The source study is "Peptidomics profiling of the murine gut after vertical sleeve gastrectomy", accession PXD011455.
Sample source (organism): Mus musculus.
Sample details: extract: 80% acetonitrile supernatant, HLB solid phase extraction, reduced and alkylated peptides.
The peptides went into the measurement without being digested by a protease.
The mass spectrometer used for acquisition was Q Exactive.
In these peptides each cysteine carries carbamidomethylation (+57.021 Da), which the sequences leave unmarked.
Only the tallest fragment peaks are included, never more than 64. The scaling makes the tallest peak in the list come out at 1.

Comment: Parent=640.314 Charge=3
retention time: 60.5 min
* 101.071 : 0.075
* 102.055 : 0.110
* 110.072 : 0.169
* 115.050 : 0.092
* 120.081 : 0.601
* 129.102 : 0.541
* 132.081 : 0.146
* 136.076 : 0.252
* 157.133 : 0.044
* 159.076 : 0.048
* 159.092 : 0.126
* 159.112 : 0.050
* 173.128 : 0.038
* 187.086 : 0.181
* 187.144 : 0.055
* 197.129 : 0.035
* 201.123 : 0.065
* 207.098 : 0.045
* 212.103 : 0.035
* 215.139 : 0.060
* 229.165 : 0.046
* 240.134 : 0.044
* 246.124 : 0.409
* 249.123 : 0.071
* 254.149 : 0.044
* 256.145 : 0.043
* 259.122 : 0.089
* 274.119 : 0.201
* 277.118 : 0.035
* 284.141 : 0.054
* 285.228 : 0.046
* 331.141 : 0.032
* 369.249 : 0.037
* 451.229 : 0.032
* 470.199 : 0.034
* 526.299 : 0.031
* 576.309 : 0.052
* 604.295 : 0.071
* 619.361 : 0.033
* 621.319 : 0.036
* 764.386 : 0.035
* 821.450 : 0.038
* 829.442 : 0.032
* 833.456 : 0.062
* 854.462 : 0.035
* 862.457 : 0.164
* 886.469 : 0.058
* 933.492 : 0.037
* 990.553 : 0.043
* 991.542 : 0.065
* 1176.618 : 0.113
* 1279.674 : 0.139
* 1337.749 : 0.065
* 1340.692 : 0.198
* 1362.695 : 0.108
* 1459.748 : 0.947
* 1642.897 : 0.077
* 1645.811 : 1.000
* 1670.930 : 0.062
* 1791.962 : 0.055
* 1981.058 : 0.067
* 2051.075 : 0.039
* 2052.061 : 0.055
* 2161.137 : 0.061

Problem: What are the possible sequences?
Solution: SWGEPWGEKGWMRIVT
Reliability: 99%

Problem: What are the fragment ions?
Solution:
1645.811  y14
1459.748  y12
246.124  a2
274.119  b2
862.457  y7
159.092  Imm-W
1176.618  y10
102.055  y1-H2O
1362.695  y11
201.123  y2-H2O
284.141  internal PW
990.553  y8
256.145  internal PW-CO
470.199  internal WGEP
619.361  y5
331.141  b3

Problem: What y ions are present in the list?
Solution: y5, y7, y8, y10, y11, y12 and y14.